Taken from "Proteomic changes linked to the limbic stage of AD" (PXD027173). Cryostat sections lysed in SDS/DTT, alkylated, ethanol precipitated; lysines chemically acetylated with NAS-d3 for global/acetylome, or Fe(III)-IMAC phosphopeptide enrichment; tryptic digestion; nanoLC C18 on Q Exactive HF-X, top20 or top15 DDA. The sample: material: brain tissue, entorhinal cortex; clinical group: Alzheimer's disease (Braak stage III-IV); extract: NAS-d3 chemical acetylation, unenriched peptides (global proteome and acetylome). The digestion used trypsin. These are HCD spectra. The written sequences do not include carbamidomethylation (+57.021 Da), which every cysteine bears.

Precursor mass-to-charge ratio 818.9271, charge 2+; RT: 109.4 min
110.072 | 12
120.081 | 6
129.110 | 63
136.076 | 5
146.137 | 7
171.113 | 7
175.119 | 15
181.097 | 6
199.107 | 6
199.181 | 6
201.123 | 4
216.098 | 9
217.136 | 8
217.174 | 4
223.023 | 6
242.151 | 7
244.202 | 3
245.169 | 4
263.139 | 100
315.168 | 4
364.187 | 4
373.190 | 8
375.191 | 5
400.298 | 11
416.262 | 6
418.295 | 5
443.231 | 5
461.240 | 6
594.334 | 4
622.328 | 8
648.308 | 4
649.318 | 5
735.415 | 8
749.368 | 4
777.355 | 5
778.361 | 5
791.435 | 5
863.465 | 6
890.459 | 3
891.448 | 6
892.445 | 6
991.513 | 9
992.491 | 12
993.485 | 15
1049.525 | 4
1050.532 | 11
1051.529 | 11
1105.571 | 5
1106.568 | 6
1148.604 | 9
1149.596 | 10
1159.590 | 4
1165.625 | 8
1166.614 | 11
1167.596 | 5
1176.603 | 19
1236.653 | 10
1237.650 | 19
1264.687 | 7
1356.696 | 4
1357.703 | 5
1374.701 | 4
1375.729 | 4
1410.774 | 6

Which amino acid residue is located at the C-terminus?
It is phenylalanine (F).

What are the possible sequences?
* TNVLGHLQQGGAPTPF (prob. 99%)

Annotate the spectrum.
imm(H) (110.07), imm(F) (120.08), b2 (216.10), y2 (263.14), b3 (315.17), y3 (364.19), y4-H2O (443.23), y4 (461.24), a6 (594.33), b6 (622.33), b7 (735.42), b8 (863.47), b9 (991.51), b11 (1105.57), b11 M+1 (1106.57), b12-NH3 (1159.59), b12 (1176.60), b14-H2O (1356.70), b14-NH3 (1357.70), b14 (1374.70)